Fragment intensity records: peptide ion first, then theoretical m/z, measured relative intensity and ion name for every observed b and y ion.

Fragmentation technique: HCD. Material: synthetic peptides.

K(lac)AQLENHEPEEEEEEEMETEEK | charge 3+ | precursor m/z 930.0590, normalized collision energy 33
BEGIN PEAKS
• mz 147.11 abund 35 y1
• mz 272.16 abund 99 b2
• mz 276.16 abund 46 y2
• mz 400.22 abund 100 b3
• mz 405.20 abund 22 y3
• mz 447.23 abund 16 b7++
• mz 506.25 abund 79 y4
• mz 511.75 abund 13 b8++
• mz 635.29 abund 40 y5
• mz 753.84 abund 13 b12++
• mz 766.33 abund 71 y6
• mz 882.88 abund 13 b14++
• mz 893.45 abund 16 b7
• mz 895.37 abund 50 y7
• mz 1022.49 abund 52 b8
• mz 1024.41 abund 53 y8
• mz 1153.46 abund 43 y9
• mz 1194.98 abund 19 y19++
• mz 1248.59 abund 15 b10
• mz 1282.50 abund 34 y10
• mz 1294.53 abund 17 y21++
• mz 1377.63 abund 19 b11
• mz 1411.54 abund 17 y11
• mz 1766.68 abund 44 y14
END PEAKS

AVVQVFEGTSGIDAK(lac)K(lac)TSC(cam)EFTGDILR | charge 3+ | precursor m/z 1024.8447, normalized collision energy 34
BEGIN PEAKS
• mz 171.11 abund 58 b2
• mz 175.12 abund 100 y1
• mz 270.18 abund 45 b3
• mz 288.20 abund 39 y2
• mz 398.24 abund 50 b4
• mz 401.29 abund 72 y3
• mz 497.31 abund 26 b5
• mz 573.34 abund 62 y5
• mz 644.38 abund 17 b6
• mz 674.38 abund 70 y6
• mz 821.45 abund 85 y7
• mz 931.49 abund 17 b9
• mz 950.49 abund 51 y8
• mz 1075.54 abund 17 b11
END PEAKS

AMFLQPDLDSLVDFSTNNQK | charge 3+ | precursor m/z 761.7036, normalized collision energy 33
BEGIN PEAKS
• mz 147.11 abund 19 y1
• mz 203.08 abund 43 b2
• mz 275.17 abund 9 y2
• mz 350.15 abund 65 b3
• mz 389.21 abund 33 y3
• mz 419.71 abund 3 y7++
• mz 463.24 abund 22 b4
• mz 503.26 abund 17 y4
• mz 591.30 abund 25 b5
• mz 604.30 abund 31 y5
• mz 691.34 abund 69 y6
• mz 838.41 abund 48 y7
• mz 846.91 abund 3 y15++
• mz 916.46 abund 8 b8
• mz 953.43 abund 100 y8
• mz 1052.50 abund 44 y9
• mz 1118.52 abund 15 b10
• mz 1165.58 abund 8 y10
• mz 1231.60 abund 6 b11
• mz 1367.64 abund 6 y12
END PEAKS

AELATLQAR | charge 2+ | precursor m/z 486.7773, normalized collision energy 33
BEGIN PEAKS
• mz 175.12 abund 31 y1
• mz 201.09 abund 77 b2
• mz 244.15 abund 1 y4++
• mz 246.16 abund 6 y2
• mz 314.17 abund 18 b3
• mz 374.21 abund 19 y3
• mz 385.21 abund 2 b4
• mz 486.26 abund 3 b5
• mz 487.30 abund 33 y4
• mz 588.35 abund 78 y5
• mz 659.38 abund 100 y6
• mz 772.47 abund 70 y7
END PEAKS

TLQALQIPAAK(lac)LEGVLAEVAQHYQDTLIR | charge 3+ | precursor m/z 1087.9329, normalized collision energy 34
BEGIN PEAKS
• mz 175.12 abund 100 y1
• mz 215.14 abund 38 b2
• mz 288.20 abund 15 y2
• mz 343.20 abund 51 b3
• mz 401.29 abund 11 y3
• mz 414.23 abund 47 b4
• mz 502.33 abund 46 y4
• mz 527.32 abund 14 b5
• mz 655.38 abund 18 b6
• mz 745.42 abund 13 y6
• mz 908.48 abund 27 y7
• mz 1045.54 abund 29 y8
• mz 1173.60 abund 16 y9
• mz 1244.64 abund 35 y10
• mz 1247.67 abund 42 y22++
• mz 1449.83 abund 14 b13
• mz 1472.75 abund 28 y12
• mz 1543.79 abund 43 y13
• mz 1656.87 abund 40 y14
• mz 1812.96 abund 32 y16
END PEAKS

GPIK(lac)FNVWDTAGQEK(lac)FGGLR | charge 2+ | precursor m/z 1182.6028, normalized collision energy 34
BEGIN PEAKS
• mz 155.08 abund 35 b2
• mz 175.12 abund 21 y1
• mz 268.17 abund 17 b3
• mz 288.20 abund 5 y2
• mz 345.22 abund 5 y3
• mz 402.25 abund 20 y4
• mz 468.28 abund 31 b4
• mz 549.31 abund 16 y5
• mz 615.35 abund 15 b5
• mz 618.32 abund 2 y11++
• mz 729.39 abund 5 b6
• mz 749.43 abund 23 y6
• mz 828.46 abund 9 b7
• mz 878.47 abund 14 y7
• mz 1006.53 abund 6 y8
• mz 1014.54 abund 3 b8
• mz 1063.55 abund 37 y9
• mz 1129.57 abund 3 b9
• mz 1134.59 abund 31 y10
• mz 1230.62 abund 2 b10
• mz 1235.64 abund 71 y11
• mz 1350.66 abund 54 y12
• mz 1486.73 abund 2 b13
• mz 1536.74 abund 100 y13
• mz 1635.81 abund 22 y14
• mz 1749.86 abund 32 y15
• mz 1896.92 abund 22 y16
END PEAKS

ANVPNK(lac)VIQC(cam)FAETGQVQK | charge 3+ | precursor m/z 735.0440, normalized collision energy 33
BEGIN PEAKS
• mz 147.11 abund 27 y1
• mz 186.09 abund 100 b2
• mz 275.17 abund 16 y2
• mz 285.16 abund 30 b3
• mz 348.69 abund 5 b6++
• mz 374.24 abund 21 y3
• mz 454.76 abund 6 b8++
• mz 496.25 abund 4 b5
• mz 502.30 abund 8 y4
• mz 559.32 abund 31 y5
• mz 660.37 abund 49 y6
• mz 696.37 abund 30 b6
• mz 707.86 abund 13 b12++
• mz 789.41 abund 43 y7
• mz 795.44 abund 39 b7
• mz 860.45 abund 66 y8
• mz 908.52 abund 25 b8
• mz 1007.52 abund 27 y9
• mz 1036.58 abund 5 b9
END PEAKS